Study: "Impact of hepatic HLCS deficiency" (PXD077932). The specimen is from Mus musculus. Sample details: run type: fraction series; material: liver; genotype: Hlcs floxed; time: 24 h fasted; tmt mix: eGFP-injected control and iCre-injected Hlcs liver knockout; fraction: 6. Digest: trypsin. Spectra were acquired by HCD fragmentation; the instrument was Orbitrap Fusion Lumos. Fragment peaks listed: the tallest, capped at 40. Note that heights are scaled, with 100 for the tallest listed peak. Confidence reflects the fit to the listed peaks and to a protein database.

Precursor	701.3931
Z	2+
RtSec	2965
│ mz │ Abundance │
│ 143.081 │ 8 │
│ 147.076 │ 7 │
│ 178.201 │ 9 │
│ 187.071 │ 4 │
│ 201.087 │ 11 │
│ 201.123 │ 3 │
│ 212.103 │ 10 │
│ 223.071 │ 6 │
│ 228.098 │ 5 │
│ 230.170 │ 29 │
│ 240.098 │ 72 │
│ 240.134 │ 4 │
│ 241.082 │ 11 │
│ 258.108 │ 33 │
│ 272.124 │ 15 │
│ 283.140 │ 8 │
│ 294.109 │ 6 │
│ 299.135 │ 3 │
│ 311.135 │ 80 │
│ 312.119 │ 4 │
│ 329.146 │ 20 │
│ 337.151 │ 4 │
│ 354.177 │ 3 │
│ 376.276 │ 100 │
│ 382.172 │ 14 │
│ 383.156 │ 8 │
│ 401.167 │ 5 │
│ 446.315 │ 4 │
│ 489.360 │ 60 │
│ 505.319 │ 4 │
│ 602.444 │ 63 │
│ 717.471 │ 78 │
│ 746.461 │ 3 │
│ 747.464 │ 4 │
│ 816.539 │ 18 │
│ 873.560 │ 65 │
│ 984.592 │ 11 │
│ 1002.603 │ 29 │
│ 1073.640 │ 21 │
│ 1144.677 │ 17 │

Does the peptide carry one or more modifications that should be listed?
Yes, report a TMT 6/10/11-plex tag on K11.

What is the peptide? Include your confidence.
EQAAEGVDLIK(+229.16) (0.99)

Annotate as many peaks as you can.
376.276: y1
311.135: b3-H2O
717.471: y4
240.098: b2-H2O
873.560: y6
602.444: y3
489.360: y2
258.108: b2
1002.603: y7
230.170: whole tag
1073.640: y8
329.146: b3
816.539: y5
1144.677: y9
272.124: AAE internal
382.172: b4-H2O
201.087: AE internal
984.592: y7-H2O
241.082: b2-NH3
143.081: AA internal
383.156: b4-NH3
401.167: EGVD internal
312.119: b3-NH3
187.071: EG internal

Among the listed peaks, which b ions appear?
b2 and b3.